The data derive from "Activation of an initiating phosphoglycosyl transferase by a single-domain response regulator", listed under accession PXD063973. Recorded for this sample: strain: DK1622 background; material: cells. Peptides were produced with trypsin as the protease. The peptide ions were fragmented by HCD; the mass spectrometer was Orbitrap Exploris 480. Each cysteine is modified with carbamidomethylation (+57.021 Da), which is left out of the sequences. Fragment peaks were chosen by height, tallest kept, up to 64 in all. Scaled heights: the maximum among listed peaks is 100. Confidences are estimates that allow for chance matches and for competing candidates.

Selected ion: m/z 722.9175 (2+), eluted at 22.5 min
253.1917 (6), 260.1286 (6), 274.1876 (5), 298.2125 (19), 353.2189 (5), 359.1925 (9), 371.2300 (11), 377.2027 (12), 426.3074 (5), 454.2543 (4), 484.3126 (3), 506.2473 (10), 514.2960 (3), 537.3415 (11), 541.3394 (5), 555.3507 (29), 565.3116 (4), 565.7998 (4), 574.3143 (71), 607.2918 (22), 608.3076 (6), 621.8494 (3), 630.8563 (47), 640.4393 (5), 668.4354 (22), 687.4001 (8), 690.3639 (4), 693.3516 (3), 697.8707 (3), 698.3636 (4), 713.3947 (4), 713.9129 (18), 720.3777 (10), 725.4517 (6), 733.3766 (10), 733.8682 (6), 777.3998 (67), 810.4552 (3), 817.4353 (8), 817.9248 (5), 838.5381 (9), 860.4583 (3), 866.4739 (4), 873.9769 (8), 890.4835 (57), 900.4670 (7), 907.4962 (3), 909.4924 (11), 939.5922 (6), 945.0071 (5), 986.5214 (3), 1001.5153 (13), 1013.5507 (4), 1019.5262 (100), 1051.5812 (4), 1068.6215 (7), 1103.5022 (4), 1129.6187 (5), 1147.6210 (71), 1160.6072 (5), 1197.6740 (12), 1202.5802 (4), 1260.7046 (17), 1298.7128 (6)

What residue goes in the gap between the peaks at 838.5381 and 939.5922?
The gap is 101.0541, which matches threonine (T), residue mass 101.0477.

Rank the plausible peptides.
ALIKELGLTEETK - secure, 99%

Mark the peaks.
1019.5262 is y9, 574.3143 is y10^2+, 1147.6210 is y10, 777.3998 is y7, 890.4835 is y8, 630.8563 is y11^2+, 555.3507 is b5, 668.4354 is b6, 607.2918 is y5, 298.2125 is b3, 713.9129 is prec-18^2+, 1260.7046 is y11, 1001.5153 is y9-18, 1197.6740 is b11, 377.2027 is y3, 371.2300 is int(IKE), 537.3415 is b5-18, 506.2473 is y4, 720.3777 is y6, 359.1925 is y3-18, 838.5381 is b8, 687.4001 is y12^2+, 1068.6215 is b10, 725.4517 is b7, 1298.7128 is b12, 939.5922 is b9, 640.4393 is a6, 426.3074 is b4, 353.2189 is int(IKE-18), 1129.6187 is y10-18, 565.7998 is y10-17^2+, 565.3116 is y10-18^2+, 484.3126 is int(LIKE), 621.8494 is y11-18^2+

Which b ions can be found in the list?
b3, b4, b5, b6, b7, b8, b9, b10, b11 and b12.

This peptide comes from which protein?
Type VI secretion system-associated protein (MXAN_4807, Q1D305), residues 152 to 164.